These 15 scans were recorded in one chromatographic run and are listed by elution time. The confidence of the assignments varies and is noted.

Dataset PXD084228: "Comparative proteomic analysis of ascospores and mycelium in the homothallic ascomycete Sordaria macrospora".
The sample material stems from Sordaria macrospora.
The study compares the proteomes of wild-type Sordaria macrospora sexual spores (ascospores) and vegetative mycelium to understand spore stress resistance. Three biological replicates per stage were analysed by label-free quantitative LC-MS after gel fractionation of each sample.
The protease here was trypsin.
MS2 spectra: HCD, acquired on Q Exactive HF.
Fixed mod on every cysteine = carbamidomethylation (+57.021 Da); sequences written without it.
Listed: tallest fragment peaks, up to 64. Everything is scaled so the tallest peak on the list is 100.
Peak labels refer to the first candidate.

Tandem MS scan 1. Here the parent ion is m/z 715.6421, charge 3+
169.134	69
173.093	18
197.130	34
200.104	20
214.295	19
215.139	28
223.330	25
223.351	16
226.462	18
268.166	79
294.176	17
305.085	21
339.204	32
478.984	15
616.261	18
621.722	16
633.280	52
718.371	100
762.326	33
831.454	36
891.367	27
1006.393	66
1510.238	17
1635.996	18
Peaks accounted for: y5 (633.28), y6 +E (762.33), y7 +E (891.37), y8 +D (1006.39), y5-NH3 (616.26), a2 (215.14), PVA internal (268.17), PVAA internal (339.20)
Candidate peptides:
1) LEPVAAAENDEDEEDENQK, probability 60%
Observed mass: 2143.904 Da

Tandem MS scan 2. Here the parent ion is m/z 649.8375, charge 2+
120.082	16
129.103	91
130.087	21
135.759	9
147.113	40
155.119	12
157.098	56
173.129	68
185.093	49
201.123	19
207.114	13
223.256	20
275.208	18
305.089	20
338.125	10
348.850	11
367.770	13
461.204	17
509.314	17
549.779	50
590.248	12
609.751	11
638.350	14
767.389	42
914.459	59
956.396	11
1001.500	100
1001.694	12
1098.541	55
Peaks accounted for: y1 +K (147.11), y2 +K (275.21), y4 +SF (509.31), y5 +E (638.35), y6 +E (767.39), y7 +F (914.46), y8 +S (1001.50), y9 +P (1098.54), y9 2+ (549.78), b2 +LS (201.12), y1-H2O (129.10), y1-NH3 (130.09), a2 (173.13), SP-CO internal (157.10), SP internal (185.09), PSFE internal (461.20), PSFEE internal (590.25), imm F (120.08)
Candidate peptides:
1) LSPSFEESFKK, probability 99%
Explained intensity: 84%
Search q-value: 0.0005
Observed mass: 1297.660 Da

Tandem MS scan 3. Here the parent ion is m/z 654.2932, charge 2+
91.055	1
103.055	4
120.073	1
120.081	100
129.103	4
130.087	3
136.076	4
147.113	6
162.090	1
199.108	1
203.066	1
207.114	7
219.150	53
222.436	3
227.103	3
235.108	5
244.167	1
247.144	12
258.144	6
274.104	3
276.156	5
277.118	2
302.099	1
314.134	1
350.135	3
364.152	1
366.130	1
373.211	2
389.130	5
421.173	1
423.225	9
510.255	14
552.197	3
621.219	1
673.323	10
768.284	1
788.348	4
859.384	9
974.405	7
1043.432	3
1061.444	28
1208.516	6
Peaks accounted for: y1 +K (147.11), y2 +E (276.16), y3 +F (423.23), y4 +S (510.26), y5 +Y (673.32), y6 +D (788.35), y7 +A (859.38), y8 +D (974.41), y9 +S (1061.44), y10 +F (1208.52), b2 +VF (247.14), y1-H2O (129.10), y1-NH3 (130.09), y2-H2O (258.14), y9-H2O (1043.43), a2 (219.15), SD internal (203.07), FS-CO internal (207.11), FS internal (235.11), SDA internal (274.10), FE internal (277.12), DAD internal (302.10), FSD internal (350.14), SFE internal (364.15), DYS internal (366.13), SDAD internal (389.13), FSDA internal (421.17), imm F (120.08), imm Y (136.08)
Candidate peptides:
1) VFSDADYSFEK, probability 99%
Explained intensity: 93%
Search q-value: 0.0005
Observed mass: 1306.572 Da

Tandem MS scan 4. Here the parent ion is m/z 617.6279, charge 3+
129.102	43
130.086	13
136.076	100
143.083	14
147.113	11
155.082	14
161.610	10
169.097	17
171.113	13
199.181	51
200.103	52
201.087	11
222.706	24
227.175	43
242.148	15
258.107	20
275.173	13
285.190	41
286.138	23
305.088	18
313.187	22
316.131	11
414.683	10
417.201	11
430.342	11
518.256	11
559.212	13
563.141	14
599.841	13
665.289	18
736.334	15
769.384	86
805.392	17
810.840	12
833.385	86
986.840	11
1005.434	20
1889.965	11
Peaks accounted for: y1 +K (147.11), y2 +Q (275.17), y4 +NE (518.26), y5 +M[+15.9949] (665.29), y6 +A (736.33), y7 +P (833.39), y7 2+ (417.20), y9 +GD (1005.43), b2 +AA (143.08), b3 +G (200.10), b4 +L (313.19), y1-H2O (129.10), y1-NH3 (130.09), y7-CH4SO (769.38), PA internal (169.10), GL internal (171.11), AE internal (201.09), AGL internal (242.15), EQ internal (258.11), LGD internal (286.14), PAM[+15.9949] internal (316.13), imm Y (136.08)
Candidate peptides:
1) AAGLAEGYLGDPAM[+15.9949]NEQK, probability 99%
Explained intensity: 67%
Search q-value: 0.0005
Observed mass: 1849.862 Da

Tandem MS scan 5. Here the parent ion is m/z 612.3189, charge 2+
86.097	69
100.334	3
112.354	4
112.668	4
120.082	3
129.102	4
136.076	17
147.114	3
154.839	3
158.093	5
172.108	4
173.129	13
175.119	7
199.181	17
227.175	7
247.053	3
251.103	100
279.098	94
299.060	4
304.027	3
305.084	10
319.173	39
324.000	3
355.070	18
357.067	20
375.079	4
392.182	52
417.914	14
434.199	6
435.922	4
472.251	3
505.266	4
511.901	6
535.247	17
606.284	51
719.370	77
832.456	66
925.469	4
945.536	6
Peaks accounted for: y1 +R (175.12), y3 +SG (319.17), y4 +D (434.20), y5 +T (535.25), y6 +A (606.28), y7 +L (719.37), y8 +I (832.46), y9 +I (945.54), b2 +DY (279.10), b3 +I (392.18), b4 +I (505.27), y1-NH3 (158.09), a2 (251.10), II-CO internal (199.18), II internal (227.18), imm L/I (86.10), imm Y (136.08)
Candidate peptides:
1) DYIILATDSGR, probability 99%
Explained intensity: 82%
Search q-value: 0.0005
Observed mass: 1222.623 Da

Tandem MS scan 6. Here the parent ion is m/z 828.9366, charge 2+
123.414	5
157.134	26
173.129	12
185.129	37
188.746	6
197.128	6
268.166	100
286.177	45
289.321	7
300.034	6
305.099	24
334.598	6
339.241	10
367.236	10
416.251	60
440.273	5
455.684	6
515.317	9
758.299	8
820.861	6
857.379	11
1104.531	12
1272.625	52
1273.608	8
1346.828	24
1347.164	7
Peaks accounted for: y4 (416.25), y5 +V (515.32), y10 (1104.53), y12 +PA (1272.63), b2 +AL (185.13), b3 +T (286.18), b3-H2O (268.17), b4-H2O (367.24), a2 (157.13), VP internal (197.13)
Candidate peptides:
1) ALTVPASDNSWVPTAK, probability 90%
Explained intensity: 70%
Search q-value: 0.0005
Observed mass: 1655.859 Da

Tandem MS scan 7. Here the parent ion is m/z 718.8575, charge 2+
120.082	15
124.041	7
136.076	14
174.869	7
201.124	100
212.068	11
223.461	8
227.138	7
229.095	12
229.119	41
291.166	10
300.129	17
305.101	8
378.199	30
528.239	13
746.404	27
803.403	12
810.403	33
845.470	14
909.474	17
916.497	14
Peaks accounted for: y3 +GSK (291.17), y4 +S (378.20), y8 (810.40), y9 +V (909.47), b2 +DL (229.12), b5 +NNA (528.24), y8-CH4SO (746.40), y9-CH4SO (845.47), a2 (201.12), NN internal (229.10), NNA internal (300.13)
Candidate peptides:
1) DLNNAVTM[+15.9949]ALSGSK, probability 90%
Explained intensity: 75%
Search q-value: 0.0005
Observed mass: 1435.700 Da

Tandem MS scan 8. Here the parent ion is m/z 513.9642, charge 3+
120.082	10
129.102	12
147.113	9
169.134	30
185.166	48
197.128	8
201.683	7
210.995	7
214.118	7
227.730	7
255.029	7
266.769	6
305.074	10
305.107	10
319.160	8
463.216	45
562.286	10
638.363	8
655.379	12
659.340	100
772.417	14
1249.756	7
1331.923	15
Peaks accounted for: y1 +K (147.11), y3 +GD (319.16), y5 +GS (463.22), y6 +V (562.29), y7 +P (659.34), y8 +I (772.42), b7 (655.38), y1-H2O (129.10), a2 (185.17), PV-CO internal (169.13), PV internal (197.13), VN internal (214.12)
Candidate peptides:
1) VIGAVNTIIPVGSGDK, probability 90%
Explained intensity: 76%
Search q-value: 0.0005
Observed mass: 1538.871 Da

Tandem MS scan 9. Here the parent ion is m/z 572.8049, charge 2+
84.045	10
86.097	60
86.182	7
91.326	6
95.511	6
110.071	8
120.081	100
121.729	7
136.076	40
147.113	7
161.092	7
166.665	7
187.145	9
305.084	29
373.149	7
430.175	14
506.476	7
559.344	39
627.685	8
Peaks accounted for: y1 +K (147.11), y5 (559.34), b3 +[-17.0265]-QNF (373.15), b4 +G (430.18), a1 (84.05), imm L/I (86.10), imm F (120.08)
Candidate peptides:
1) [-17.0265]-QNFGGVPTLTK, probability 90%
Explained intensity: 63%
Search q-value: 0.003
Observed mass: 1143.595 Da

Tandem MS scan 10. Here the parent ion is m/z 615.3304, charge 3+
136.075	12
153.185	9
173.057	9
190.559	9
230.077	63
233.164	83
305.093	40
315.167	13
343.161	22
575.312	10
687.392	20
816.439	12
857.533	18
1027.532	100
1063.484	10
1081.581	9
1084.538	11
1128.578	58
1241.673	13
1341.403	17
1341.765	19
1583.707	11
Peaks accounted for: y5 (687.39), y6 +E (816.44), y8 +PN (1027.53), y9 +T (1128.58), y10 +I (1241.67), a2 (233.16), DG internal (173.06), DGG internal (230.08), DGGL internal (343.16), imm Y (136.08)
Candidate peptides:
1) LFDGGLITPNELHYVR, probability 90%
Explained intensity: 69%
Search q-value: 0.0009
Observed mass: 1842.969 Da

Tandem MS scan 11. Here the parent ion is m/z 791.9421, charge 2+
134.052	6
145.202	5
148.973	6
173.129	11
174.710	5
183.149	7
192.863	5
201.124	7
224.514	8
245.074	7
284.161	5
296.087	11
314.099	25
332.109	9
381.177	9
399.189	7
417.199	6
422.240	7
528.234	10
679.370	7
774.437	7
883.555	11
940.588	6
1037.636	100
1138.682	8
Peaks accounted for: y9 (883.56), y10 +G (940.59), y11 +P (1037.64), y12 +T (1138.68), b2 +ED (245.07), b3 +S (332.11), b3-H2O (314.10), b5-H2O (528.23), SL-CO internal (173.13), SL internal (201.12), DSLT internal (417.20), PGPGL internal (422.24)
Candidate peptides:
1) EDSLTPGPGLGLSIVK, probability 90%
Explained intensity: 70%
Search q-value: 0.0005
Observed mass: 1581.870 Da

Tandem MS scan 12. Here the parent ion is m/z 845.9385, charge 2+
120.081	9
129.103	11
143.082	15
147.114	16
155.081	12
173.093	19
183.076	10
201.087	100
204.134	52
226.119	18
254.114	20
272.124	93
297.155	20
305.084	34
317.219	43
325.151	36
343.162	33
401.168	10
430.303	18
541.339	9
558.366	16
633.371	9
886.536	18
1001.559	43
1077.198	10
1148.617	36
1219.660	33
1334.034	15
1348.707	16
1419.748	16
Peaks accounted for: y1 +K (147.11), y2 +G (204.13), y3 +L (317.22), y4 +I (430.30), y5 +Q (558.37), y8 +SLQ (886.54), y9 +D (1001.56), y11 +AF (1219.66), y12 +E (1348.71), y13 +A (1419.75), b2 +EA (201.09), b3 +A (272.12), b4 +A (343.16), y1-H2O (129.10), y5-NH3 (541.34), b2-H2O (183.08), b3-H2O (254.11), b4-H2O (325.15), a2 (173.09), AA internal (143.08), imm F (120.08)
Candidate peptides:
1) EAAAEAFDSLQQILGK, probability 99%
Explained intensity: 79%
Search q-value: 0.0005
Observed mass: 1689.862 Da

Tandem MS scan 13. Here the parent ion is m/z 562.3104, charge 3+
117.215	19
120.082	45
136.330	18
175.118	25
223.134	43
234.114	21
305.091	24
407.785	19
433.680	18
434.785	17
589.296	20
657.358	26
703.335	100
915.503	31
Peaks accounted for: y1 +R (175.12), y5 (589.30), y6 +N (703.34), y8 +VI (915.50), b6 (657.36)
Candidate peptides:
1) SDLLEVIVINDEVAR, probability 90%
Explained intensity: 47%
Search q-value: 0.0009
Observed mass: 1683.909 Da

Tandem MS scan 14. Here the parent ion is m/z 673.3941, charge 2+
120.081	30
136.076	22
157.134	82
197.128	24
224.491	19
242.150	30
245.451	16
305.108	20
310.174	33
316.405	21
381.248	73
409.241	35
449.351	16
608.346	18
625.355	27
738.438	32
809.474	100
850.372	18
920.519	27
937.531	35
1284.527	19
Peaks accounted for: y2 +YK (310.17), y5 +TTL (625.36), y6 +L (738.44), y7 +A (809.47), y8 +Q (937.53), b4 (409.24), b6 +QA (608.35), a2 (197.13), a4 (381.25), IQ internal (242.15), imm Y (136.08)
Candidate peptides:
1) [-17.0265]-QIAIQALTTLYK, probability 90%
Explained intensity: 62%
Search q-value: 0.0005
Observed mass: 1344.774 Da

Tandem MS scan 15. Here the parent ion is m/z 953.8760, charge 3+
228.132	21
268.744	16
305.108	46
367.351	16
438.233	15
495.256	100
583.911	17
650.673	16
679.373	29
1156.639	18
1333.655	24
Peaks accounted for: y11 (1156.64), b4 (438.23), b5 +G (495.26), b7 +LA (679.37), VQ internal (228.13)
Candidate peptides:
1) [-17.0265]-QVVQGLALLATQQTLRPDGQISLLASR, probability 60%
Observed mass: 2858.606 Da